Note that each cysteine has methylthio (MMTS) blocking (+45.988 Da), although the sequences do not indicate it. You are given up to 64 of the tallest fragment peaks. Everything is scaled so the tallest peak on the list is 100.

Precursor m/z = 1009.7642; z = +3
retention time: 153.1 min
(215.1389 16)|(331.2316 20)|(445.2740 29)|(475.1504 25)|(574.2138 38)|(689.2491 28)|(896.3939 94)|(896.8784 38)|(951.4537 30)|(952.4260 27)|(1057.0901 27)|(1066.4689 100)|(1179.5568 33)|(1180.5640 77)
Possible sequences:
* TLDPDDM(ox)VYCGIYDNALDNDNYNLAK (tentative, 60%)
Measured neutral mass: 3026.271 Da
Annotated peaks: 215.1389 b2 | 331.2316 y3 | 445.2740 y4 | 574.2138 int PDDM(ox)V | 951.4537 y8 | 1066.4689 y9 | 1179.5568 y10

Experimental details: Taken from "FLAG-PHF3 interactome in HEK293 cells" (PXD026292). Sampled organism(s): Homo sapiens. Recorded for this sample: strain: HEK293T; material: cells (anti-FLAG immunoprecipitate); time: 48 h after transfection; extract: glycine eluate, trypsin digest. The digesting enzyme was trypsin. For these measurements the instrument was Q Exactive and fragmentation was done by HCD.